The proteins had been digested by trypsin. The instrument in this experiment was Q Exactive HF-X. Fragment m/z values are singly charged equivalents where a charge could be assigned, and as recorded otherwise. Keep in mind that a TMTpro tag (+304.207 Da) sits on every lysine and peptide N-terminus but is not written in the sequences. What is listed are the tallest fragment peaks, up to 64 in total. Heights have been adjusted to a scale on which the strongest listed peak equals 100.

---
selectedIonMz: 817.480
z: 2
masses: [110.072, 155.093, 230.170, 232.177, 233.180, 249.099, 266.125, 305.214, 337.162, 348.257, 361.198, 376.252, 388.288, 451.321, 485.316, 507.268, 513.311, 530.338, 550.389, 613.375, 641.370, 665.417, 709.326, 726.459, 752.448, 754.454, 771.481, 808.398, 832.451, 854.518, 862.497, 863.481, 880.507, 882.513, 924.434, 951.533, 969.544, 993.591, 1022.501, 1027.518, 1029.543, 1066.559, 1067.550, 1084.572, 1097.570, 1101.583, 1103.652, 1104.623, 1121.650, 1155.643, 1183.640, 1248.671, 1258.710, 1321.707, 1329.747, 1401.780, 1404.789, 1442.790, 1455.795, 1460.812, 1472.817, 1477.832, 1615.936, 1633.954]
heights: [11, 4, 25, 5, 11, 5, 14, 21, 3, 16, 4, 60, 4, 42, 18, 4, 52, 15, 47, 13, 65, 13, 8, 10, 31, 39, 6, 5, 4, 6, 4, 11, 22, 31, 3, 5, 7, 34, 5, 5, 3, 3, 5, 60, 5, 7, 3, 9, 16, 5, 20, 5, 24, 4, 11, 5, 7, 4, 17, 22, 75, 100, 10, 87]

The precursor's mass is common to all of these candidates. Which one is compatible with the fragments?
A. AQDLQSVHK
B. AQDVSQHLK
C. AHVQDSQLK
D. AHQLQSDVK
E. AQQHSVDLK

AHQLQSDVK, labeled D.

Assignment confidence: 99%
Interpreted peaks: 451.321 (y1); 550.389 (y2); 665.417 (y3); 752.448 (y4); 880.507 (y5); 993.591 (y6); 1121.650 (y7); 1258.710 (y8); 376.252 (b1); 513.311 (b2); 641.370 (b3); 754.454 (b4); 882.513 (b5); 969.544 (b6); 1084.572 (b7); 1183.640 (b8); 862.497 (y5-H2O); 863.481 (y5-NH3); 1104.623 (y7-NH3); 951.533 (b6-H2O); 1066.559 (b7-H2O); 1067.550 (b7-NH3); 348.257 (a1); 485.316 (a2); 613.375 (a3); 726.459 (a4); 854.518 (a5); 1155.643 (a8); 1633.954 (parent); 266.125 (int. HQ); 507.268 (int. HQLQ); 110.072 (Imm-H); 305.214 (cleaved tag)